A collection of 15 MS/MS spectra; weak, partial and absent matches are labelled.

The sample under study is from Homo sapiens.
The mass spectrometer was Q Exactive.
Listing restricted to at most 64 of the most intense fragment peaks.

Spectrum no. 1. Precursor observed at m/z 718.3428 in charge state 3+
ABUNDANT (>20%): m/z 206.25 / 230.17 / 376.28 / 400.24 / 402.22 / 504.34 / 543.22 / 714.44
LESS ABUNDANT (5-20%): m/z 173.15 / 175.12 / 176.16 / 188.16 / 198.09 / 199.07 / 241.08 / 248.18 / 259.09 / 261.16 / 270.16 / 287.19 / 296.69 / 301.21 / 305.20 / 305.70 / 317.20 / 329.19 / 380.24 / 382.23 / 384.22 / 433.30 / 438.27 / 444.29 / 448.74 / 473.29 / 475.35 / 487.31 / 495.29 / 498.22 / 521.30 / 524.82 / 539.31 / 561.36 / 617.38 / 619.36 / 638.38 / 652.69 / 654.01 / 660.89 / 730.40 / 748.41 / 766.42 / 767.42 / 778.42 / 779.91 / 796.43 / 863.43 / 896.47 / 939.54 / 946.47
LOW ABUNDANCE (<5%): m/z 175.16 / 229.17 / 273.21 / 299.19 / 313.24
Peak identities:
| m/z | ion |
|---|---|
| 376.28 | y1 |
| 504.34 | y2 |
| 619.36 | y3 |
| 748.41 | y4 |
| 863.43 | y5 |
| 301.21 | b1 |
| 438.27 | b2 |
| 539.31 | b3 |
| 270.16 | b3++ |
| 638.38 | b4 |
| 767.42 | b5 |
| 384.22 | b5++ |
| 896.47 | b6 |
| 448.74 | b6++ |
| 487.31 | y2-NH3 |
| 730.40 | y4-H2O |
| 946.47 | y6-H3PO4 |
| 521.30 | b3-H2O |
| 261.16 | b3-H2O++ |
| 273.21 | a1 |
| 230.17 | cleaved tag |
What it could be:
- (tmt)-AHTVEEVNT(ph)DEDQK(tmt), 0.99
Error: -1.2 ppm

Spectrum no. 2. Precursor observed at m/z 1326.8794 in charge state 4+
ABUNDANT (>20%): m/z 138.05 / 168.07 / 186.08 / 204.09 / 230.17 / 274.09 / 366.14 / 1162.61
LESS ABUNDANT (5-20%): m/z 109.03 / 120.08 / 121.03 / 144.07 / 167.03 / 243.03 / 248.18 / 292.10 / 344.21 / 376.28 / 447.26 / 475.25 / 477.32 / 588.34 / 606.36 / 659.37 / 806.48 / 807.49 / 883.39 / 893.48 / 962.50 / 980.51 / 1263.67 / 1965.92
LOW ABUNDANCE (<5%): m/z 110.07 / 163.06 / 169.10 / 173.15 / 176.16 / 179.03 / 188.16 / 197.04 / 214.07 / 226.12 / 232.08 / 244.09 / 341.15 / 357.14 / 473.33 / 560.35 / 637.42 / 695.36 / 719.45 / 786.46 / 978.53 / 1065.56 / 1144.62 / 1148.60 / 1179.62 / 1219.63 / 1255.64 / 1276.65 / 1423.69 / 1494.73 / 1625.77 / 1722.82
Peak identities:
| m/z | ion |
|---|---|
| 376.28 | y1 |
| 477.32 | y2 |
| 606.36 | y3 |
| 719.45 | y4 |
| 806.48 | y5 |
| 978.53 | y7 |
| 1065.56 | y8 |
| 1162.61 | y9 |
| 1263.67 | y10 |
| 1423.69 | y11 |
| 1494.73 | y12 |
| 1625.77 | y13 |
| 1965.92 | y16 |
| 344.21 | b1 |
| 475.25 | b2 |
| 588.34 | b3 |
| 659.37 | b4 |
| 893.48 | b6 |
| 980.51 | b7 |
| 1148.60 | b9 |
| 1219.63 | b10 |
| 1276.65 | b11 |
| 962.50 | b7-H2O |
| 1179.62 | b19-H3PO4++ |
| 447.26 | a2 |
| 560.35 | a3 |
| 341.15 | internal DPQ |
| 357.14 | internal PSGD |
| 120.08 | immonium F |
| 230.17 | cleaved tag |
| 807.49 | y5 13C |
What it could be:
- (tmt)-NMLAFSSPAAGGVC(cam)EPLK(tmt)S(ph)PQRAEADDPQDMAC(cam)TPSGDSLETK(tmt) with an M+1 precursor, 0.98

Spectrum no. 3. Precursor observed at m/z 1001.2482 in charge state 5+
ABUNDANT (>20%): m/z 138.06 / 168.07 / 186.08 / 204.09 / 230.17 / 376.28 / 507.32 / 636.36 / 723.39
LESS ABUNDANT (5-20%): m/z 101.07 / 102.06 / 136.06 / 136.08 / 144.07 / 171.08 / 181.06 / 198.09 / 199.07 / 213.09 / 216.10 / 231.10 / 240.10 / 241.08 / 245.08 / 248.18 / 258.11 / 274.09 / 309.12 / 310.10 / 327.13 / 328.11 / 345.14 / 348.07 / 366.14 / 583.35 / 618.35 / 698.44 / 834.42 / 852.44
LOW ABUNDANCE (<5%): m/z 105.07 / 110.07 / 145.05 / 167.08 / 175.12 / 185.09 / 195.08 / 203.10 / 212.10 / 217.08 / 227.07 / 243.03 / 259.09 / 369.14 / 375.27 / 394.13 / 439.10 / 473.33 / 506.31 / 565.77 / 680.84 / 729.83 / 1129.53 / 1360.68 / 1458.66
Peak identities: no assignments
What it could be: no reliable match

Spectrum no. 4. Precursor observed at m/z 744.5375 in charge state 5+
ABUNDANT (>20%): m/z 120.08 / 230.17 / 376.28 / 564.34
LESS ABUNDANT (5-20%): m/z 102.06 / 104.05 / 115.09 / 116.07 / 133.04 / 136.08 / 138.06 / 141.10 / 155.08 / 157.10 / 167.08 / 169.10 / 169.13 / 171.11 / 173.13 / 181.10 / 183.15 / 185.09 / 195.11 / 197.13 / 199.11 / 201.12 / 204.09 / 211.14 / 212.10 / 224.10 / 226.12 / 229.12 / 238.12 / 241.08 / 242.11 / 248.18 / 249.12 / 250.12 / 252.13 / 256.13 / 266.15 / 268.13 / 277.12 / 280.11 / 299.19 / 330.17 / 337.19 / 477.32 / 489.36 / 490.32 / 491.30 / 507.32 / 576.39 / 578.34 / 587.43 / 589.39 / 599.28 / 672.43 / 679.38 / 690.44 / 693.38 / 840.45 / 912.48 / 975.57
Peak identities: no assignments
What it could be: not identified

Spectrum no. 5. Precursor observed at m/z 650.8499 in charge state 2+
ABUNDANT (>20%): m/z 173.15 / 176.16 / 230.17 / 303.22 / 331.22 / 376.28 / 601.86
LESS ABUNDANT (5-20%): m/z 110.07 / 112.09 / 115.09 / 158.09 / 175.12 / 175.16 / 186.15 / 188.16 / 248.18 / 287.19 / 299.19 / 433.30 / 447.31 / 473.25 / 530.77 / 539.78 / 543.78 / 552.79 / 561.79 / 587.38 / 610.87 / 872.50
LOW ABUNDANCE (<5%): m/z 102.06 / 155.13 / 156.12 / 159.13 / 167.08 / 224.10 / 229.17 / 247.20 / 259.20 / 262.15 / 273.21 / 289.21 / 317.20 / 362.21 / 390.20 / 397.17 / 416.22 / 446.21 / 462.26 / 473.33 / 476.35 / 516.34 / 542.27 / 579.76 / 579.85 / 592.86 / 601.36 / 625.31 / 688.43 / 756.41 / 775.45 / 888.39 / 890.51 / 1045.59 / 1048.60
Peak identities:
| m/z | ion |
|---|---|
| 376.28 | y1 |
| 447.31 | y2 |
| 331.22 | b1 |
| 516.34 | y3-H3PO4 |
| 587.38 | y4-H3PO4 |
| 688.43 | y5-H3PO4 |
| 775.45 | y6-H3PO4 |
| 872.50 | y7-H3PO4 |
| 756.41 | b6-H3PO4 |
| 303.22 | a1 |
| 601.86 | precursor-H3PO4++ |
| 230.17 | cleaved tag |
What it could be:
- (tmt)-TPSTAS(ph)AK(tmt), 0.95
Error: +0.9 ppm

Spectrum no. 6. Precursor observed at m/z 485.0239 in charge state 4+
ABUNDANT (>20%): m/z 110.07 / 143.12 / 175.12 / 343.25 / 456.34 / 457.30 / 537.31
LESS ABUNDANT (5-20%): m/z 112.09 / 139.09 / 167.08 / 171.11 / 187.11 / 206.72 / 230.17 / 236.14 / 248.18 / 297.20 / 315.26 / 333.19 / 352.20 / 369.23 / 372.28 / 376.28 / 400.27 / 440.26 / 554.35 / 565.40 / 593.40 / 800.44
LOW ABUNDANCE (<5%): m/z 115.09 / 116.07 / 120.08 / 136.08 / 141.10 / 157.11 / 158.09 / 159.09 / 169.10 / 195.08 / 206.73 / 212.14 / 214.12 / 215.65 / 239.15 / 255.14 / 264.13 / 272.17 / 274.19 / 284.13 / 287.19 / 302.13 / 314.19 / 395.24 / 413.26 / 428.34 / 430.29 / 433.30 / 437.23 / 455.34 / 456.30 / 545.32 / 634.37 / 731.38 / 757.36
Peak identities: no assignments
What it could be: none found

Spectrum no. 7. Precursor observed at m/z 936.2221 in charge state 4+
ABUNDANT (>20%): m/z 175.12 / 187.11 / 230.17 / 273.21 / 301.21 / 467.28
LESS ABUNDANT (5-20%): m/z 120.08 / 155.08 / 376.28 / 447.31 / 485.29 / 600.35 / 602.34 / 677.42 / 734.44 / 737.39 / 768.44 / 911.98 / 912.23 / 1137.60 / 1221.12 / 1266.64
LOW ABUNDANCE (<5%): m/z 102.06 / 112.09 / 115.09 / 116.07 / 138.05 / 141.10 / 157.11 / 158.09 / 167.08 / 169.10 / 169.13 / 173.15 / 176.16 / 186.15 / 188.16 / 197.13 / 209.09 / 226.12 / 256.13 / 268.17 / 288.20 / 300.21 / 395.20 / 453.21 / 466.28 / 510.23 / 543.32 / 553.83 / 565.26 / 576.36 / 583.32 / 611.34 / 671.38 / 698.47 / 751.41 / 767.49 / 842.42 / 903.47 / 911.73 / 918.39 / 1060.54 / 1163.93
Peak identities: no assignments
What it could be: no peptide assigned

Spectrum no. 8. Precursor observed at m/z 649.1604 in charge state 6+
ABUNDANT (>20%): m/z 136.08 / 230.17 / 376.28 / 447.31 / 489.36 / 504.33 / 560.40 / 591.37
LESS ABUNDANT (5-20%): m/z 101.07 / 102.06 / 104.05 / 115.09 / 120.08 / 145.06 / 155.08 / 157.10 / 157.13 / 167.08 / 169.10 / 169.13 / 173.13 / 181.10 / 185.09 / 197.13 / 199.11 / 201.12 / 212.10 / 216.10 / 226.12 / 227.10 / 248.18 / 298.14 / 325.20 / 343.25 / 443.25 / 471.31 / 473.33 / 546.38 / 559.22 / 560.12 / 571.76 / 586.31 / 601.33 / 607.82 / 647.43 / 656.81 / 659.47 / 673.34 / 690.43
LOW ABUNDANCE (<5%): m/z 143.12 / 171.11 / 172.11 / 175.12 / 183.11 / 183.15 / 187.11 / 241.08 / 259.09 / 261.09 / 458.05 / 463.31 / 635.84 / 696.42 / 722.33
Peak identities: no assignments
What it could be: unassigned

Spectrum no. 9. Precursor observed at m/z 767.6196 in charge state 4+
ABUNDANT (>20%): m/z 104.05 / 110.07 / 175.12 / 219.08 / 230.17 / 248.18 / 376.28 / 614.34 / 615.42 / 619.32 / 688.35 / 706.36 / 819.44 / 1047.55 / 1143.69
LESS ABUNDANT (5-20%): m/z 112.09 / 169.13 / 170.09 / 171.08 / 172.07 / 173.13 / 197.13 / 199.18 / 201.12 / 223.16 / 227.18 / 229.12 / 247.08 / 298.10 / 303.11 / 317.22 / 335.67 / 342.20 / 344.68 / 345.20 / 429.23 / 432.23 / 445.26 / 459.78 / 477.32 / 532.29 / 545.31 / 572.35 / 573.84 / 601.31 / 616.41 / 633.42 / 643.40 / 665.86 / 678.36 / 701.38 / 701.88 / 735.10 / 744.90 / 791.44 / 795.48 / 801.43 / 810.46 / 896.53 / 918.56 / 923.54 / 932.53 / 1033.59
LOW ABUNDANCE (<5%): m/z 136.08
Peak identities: no assignments
What it could be: no confident match

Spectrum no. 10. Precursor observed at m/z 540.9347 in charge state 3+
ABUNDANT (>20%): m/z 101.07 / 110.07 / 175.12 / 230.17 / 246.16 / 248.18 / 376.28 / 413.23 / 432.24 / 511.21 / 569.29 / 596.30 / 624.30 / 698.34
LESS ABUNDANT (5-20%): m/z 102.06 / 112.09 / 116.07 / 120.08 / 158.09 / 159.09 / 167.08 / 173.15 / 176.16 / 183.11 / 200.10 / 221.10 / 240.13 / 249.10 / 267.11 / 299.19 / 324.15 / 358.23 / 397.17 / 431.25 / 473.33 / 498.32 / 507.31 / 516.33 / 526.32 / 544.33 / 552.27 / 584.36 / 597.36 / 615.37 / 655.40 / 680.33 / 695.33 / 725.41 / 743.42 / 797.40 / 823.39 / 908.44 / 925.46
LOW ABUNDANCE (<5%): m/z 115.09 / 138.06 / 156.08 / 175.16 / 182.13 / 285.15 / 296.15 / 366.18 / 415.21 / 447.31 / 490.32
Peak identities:
| m/z | ion |
|---|---|
| 175.12 | y1 |
| 246.16 | y2 |
| 432.24 | y3 |
| 569.29 | y4 |
| 285.15 | y4++ |
| 698.34 | y5 |
| 797.40 | y6 |
| 925.46 | y7 |
| 397.17 | b1 |
| 511.21 | b2 |
| 624.30 | b3 |
| 695.33 | b4 |
| 823.39 | b5 |
| 158.09 | y1-NH3 |
| 415.21 | y3-NH3 |
| 552.27 | y4-NH3 |
| 680.33 | y5-H2O |
| 908.44 | y7-NH3 |
| 413.23 | b2-H3PO4 |
| 526.32 | b3-H3PO4 |
| 597.36 | b4-H3PO4 |
| 725.41 | b5-H3PO4 |
| 596.30 | a3 |
| 200.10 | internal AQ |
| 249.10 | internal EH-H2O |
| 267.11 | internal EH |
| 296.15 | internal HW-CO |
| 324.15 | internal HW |
| 366.18 | internal VEH |
| 101.07 | immonium Q |
| 102.06 | immonium E |
| 110.07 | immonium H |
| 112.09 | immonium R-NH3 |
| 159.09 | immonium W |
| 230.17 | cleaved tag |
What it could be:
- (tmt)-S(ph)NLAQVEHWAR with an M+1 precursor, 0.99

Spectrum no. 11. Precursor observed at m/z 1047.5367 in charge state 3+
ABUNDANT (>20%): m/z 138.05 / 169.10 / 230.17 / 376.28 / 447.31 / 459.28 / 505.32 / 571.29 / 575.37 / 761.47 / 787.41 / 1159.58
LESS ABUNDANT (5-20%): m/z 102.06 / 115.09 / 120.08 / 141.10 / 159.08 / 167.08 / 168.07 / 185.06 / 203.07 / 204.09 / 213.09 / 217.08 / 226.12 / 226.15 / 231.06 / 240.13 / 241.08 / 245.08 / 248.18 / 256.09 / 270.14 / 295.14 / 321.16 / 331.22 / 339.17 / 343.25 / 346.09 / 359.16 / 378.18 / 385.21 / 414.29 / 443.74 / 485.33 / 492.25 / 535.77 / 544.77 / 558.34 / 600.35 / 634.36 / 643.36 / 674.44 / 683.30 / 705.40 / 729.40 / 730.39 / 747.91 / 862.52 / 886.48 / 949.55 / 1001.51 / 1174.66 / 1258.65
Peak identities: no assignments
What it could be: no confident match

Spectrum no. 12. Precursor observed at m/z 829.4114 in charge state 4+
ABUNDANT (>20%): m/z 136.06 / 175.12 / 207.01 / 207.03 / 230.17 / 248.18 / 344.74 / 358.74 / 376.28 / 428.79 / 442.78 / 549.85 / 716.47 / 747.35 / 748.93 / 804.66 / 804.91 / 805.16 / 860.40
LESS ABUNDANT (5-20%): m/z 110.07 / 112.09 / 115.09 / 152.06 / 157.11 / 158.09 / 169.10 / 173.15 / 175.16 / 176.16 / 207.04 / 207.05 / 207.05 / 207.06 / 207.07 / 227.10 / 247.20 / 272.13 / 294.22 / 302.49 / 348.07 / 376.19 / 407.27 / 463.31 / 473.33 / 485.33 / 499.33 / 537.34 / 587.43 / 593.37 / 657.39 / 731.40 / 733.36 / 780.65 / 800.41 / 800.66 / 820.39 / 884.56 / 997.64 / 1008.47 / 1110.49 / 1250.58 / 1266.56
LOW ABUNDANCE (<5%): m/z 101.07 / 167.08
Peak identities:
| m/z | ion |
|---|---|
| 175.12 | y1 |
| 376.19 | y3 |
| 733.36 | y7 |
| 820.39 | y8 |
| 1008.47 | y10 |
| 1266.56 | y12 |
| 747.35 | y14++ |
| 860.40 | y16++ |
| 587.43 | b1 |
| 294.22 | b1++ |
| 716.47 | b2 |
| 358.74 | b2++ |
| 407.27 | b3++ |
| 884.56 | b4 |
| 442.78 | b4++ |
| 997.64 | b5 |
| 499.33 | b5++ |
| 549.85 | b6++ |
| 593.37 | b7++ |
| 657.39 | b8++ |
| 157.11 | y1-H2O |
| 158.09 | y1-NH3 |
| 272.13 | y2-NH3 |
| 1250.58 | y24-H3PO4++ |
| 748.93 | b10-H3PO4++ |
| 804.66 | precursor-H3PO4++++ |
| 169.10 | internal PA |
| 227.10 | internal EP |
| 101.07 | immonium Q |
| 112.09 | immonium R-NH3 |
| 230.17 | cleaved tag |
| 804.91 | precursor-H3PO4++++ 13C |
| 805.16 | precursor-H3PO4++++ 13C2 |
What it could be:
- (tmt)-K(tmt)EPAITSQNS(ph)PEAREESTSSGNVSNR with an M+1 precursor, 0.85

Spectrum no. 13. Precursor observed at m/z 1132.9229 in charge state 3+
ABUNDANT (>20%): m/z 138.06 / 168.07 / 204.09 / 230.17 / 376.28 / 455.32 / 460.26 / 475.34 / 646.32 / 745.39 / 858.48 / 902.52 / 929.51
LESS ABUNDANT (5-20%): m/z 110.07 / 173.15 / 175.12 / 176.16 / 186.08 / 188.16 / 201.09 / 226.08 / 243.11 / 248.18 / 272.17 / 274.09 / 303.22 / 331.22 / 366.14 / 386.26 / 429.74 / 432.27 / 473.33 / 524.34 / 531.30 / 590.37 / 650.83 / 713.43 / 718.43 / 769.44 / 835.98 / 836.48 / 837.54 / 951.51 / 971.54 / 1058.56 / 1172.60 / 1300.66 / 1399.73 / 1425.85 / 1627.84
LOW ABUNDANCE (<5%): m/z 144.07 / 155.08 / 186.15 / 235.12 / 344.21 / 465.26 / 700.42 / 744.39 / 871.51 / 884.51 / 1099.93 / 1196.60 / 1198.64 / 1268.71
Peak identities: no assignments
What it could be: unknown

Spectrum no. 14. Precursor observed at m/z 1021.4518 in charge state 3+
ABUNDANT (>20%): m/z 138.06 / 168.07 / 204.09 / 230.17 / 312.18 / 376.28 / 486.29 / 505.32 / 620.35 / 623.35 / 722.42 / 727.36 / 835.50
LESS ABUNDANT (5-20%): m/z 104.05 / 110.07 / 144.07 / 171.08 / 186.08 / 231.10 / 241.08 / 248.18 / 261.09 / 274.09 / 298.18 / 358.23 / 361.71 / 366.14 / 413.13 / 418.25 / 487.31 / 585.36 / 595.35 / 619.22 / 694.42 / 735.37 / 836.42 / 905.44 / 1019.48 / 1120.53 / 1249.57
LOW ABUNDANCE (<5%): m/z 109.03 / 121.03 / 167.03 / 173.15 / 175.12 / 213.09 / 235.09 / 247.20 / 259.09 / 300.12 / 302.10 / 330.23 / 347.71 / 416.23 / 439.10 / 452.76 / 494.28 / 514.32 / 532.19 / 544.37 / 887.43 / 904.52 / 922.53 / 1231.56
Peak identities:
| m/z | ion |
|---|---|
| 376.28 | y1 |
| 505.32 | y2 |
| 620.35 | y3 |
| 735.37 | y4 |
| 836.42 | y5 |
| 358.23 | b1 |
| 486.29 | b2 |
| 623.35 | b3 |
| 312.18 | b3++ |
| 722.42 | b4 |
| 361.71 | b4++ |
| 835.50 | b5 |
| 418.25 | b5++ |
| 922.53 | b6 |
| 727.36 | b11++ |
| 487.31 | y2-H2O |
| 905.44 | y6-H3PO4 |
| 1019.48 | y7-H3PO4 |
| 1120.53 | y8-H3PO4 |
| 1249.57 | y9-H3PO4 |
| 904.52 | b6-H2O |
| 452.76 | b6-H2O++ |
| 330.23 | a1 |
| 595.35 | a3 |
| 694.42 | a4 |
| 213.09 | internal TE-H2O |
| 231.10 | internal TE |
| 241.08 | internal EE-H2O |
| 259.09 | internal EE |
| 261.09 | internal ME |
| 302.10 | internal EGD |
| 104.05 | immonium M |
| 110.07 | immonium H |
| 230.17 | cleaved tag |
What it could be:
- (tmt)-QQHVISTEEGDMMETNS(ph)TDDEK(tmt), 0.90
- (tmt)-QQHVISTEEGDMMETNST(ph)DDEK(tmt), 0.05
Error: +1.2 ppm

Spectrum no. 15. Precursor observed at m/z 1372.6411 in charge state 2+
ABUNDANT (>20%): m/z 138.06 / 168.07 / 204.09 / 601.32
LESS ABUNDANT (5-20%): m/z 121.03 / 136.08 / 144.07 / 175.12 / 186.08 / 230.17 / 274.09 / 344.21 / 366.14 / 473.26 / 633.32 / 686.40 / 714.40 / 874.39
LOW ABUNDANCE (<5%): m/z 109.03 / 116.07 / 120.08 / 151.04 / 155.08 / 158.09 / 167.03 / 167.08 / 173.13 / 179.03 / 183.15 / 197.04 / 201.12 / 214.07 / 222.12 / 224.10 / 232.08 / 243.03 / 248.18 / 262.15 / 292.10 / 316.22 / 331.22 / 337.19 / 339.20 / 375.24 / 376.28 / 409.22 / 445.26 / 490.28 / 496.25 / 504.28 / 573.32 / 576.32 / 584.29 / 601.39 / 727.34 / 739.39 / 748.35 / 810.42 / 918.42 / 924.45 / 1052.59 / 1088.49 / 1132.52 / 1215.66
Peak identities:
| m/z | ion |
|---|---|
| 175.12 | y1 |
| 375.24 | y3 |
| 504.28 | y4 |
| 633.32 | y5 |
| 748.35 | y6 |
| 344.21 | b1 |
| 473.26 | b2 |
| 601.32 | b3 |
| 714.40 | b4 |
| 1052.59 | b7 |
| 1215.66 | b8 |
| 158.09 | y1-NH3 |
| 918.42 | y8-H3PO4 |
| 1132.52 | y10-H3PO4 |
| 584.29 | b3-NH3 |
| 316.22 | a1 |
| 445.26 | a2 |
| 573.32 | a3 |
| 686.40 | a4 |
| 339.20 | internal QLP |
| 136.08 | immonium Y |
| 230.17 | cleaved tag |
What it could be:
- (tmt)-NEQLPLQYLADVDTS(ph)DEESIR, 0.60
- (tmt)-NEQLPLQYLADVDT(ph)SDEESIR, 0.35